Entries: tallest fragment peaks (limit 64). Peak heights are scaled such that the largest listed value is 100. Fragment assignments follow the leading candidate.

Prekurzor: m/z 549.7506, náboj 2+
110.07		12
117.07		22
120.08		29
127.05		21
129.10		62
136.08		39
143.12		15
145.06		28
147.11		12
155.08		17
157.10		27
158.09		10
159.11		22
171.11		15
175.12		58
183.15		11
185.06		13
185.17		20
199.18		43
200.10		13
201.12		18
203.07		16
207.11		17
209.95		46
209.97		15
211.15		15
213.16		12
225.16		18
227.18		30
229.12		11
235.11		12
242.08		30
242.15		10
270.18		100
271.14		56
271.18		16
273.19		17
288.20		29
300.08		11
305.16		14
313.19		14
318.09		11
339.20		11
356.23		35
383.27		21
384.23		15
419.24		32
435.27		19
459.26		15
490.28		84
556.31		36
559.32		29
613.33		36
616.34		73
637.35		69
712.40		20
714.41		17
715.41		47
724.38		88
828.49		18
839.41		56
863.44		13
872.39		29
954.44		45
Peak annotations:
175.12	y1 +R
288.20	y2 +I
419.24	y3 +M
490.28	y4 +A
637.35	y5 +F
724.38	y6 +S
839.41	y7 +D
954.44	y8 +D
145.06	b2 +GS
158.09	y1-NH3
271.18	y2-NH3
127.05	b2-H2O
242.08	b3-H2O
117.07	a2
300.08	internal SDD-H2O
318.09	internal SDD
120.08	immonium F
Proposed peptide: GSDDSFAMIR - almost certain, 99%
Chemical formula: C45H71N13O17S
Precursor mass error: +5.0 ppm
Share of listed intensity explained: 35%
Bonds covered: 8 of 9
Observed mass: 1097.487 Da
Peptide ends: one end was not made by the enzyme
Order not shown by the fragments: G1-S2

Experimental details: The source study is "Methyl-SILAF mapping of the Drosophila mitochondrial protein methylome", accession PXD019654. organism=Drosophila melanogaster. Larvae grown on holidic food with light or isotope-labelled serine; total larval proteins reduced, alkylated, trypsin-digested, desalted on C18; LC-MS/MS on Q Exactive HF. Digestion: trypsin. The spectra were recorded with HCD fragmentation.